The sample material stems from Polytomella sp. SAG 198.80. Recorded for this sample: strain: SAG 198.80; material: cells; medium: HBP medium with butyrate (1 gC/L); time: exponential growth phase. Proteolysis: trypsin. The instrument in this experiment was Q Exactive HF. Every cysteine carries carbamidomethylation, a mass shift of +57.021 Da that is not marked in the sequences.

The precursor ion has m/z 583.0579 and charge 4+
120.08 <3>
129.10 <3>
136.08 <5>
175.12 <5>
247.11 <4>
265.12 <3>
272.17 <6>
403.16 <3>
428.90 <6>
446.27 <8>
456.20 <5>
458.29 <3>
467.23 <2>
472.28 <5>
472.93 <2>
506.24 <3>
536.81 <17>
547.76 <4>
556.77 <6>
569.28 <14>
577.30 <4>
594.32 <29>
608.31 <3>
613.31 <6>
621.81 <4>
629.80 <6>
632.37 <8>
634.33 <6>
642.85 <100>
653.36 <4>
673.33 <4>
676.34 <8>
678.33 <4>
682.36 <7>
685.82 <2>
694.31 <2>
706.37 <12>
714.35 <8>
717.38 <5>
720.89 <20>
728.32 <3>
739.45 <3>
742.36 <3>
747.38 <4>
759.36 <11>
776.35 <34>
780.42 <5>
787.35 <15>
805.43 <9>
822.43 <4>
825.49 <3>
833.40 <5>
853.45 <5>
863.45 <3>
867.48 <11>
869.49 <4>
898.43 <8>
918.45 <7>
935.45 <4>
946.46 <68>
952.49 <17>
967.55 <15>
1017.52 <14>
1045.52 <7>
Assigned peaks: {"y1": 175.12, "y8²⁺": 472.28, "y9²⁺": 536.81, "y10²⁺": 594.32, "y11²⁺": 642.85, "y11³⁺": 428.90, "y13²⁺": 720.89, "b6": 776.35, "b8": 946.46, "b9": 1045.52, "y7-NH3": 825.49, "y11-NH3²⁺": 634.33, "Imm-F": 120.08}
Assignment: FDREIDIGVPDETGRLEVLR
Probability: 0.90
Could also be: -
Molecular formula: C101H165N29O34
Calculated mass: 2328.2074 Da
Error: -2.1 ppm
Measured neutral mass: 2328.202 Da
Order taken from the database: F1-D6, T13-L19